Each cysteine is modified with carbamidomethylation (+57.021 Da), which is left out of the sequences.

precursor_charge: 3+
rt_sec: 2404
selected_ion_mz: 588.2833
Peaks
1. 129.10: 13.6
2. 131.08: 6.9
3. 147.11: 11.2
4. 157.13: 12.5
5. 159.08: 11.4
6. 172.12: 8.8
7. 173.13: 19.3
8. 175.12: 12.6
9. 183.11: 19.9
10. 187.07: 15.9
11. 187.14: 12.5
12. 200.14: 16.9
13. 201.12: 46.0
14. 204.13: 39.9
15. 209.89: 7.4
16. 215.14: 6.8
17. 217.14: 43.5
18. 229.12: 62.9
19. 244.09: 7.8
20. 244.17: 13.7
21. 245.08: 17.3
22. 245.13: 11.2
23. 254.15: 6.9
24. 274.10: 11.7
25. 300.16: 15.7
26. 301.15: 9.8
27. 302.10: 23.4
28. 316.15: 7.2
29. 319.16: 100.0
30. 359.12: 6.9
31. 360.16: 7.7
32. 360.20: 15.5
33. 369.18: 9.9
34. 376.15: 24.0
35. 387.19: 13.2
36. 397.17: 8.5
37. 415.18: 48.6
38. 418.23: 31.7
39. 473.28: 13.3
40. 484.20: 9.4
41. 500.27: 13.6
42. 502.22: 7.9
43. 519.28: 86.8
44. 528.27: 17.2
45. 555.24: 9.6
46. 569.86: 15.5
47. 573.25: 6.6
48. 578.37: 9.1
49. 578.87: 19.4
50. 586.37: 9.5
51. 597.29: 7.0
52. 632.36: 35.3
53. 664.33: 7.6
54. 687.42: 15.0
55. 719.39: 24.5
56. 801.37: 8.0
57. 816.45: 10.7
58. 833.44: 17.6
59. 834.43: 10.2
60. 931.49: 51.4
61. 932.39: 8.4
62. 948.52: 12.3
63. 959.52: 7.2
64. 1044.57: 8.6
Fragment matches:
ion	m/z
y1	147.11
y2	204.13
y3	319.16
y4	418.23
y5	519.28
y6	632.36
y7	719.39
y7++	360.20
y8	833.44
b2	229.12
b3	300.16
b4	415.18
b5	528.27
b8	801.37
y1-H2O	129.10
y3-H2O	301.15
b4-H2O	397.17
b6-H2O	597.29
a2	201.12
a4	387.19
a5	500.27
int. SA-CO	131.08
int. SA	159.08
int. DA	187.07
int. IT-CO	187.14
int. IT	215.14
int. EN	244.09
int. DE	245.08
int. SAD	274.10
int. DAD	302.10
int. DIS	316.15
int. DEN	359.12
Best match: LDADISADENSITVN(deam)GK
P(correct): 99%
Lower-ranked matches: none in contention
Modified residues: deamidation on N15
Elemental formula: C72H119N19O32
Theoretical neutral mass: 1761.8269 Da
Precursor mass error: +0.7 ppm
Share of listed intensity explained: 63%
Bond coverage: 13 of 16
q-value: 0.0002
From protein: Glyceraldehyde-3-phosphate dehydrogenase 2 (gap2, P80505)
Position in protein: 55-71
Precursor neutral mass: 1761.828 Da

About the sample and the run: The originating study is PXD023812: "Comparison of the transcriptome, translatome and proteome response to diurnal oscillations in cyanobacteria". Derived from Synechocystis sp. PCC 6803 substr. GT-I. The sample: strain: PCC 6803 substrain GT-I; material: cells; medium: BG-11; setting: turbidostat photobioreactor, artificial day-night light regime, 7% CO2. Peptides were produced with trypsin as the protease. MS/MS on Q Exactive HF, fragmentation by HCD.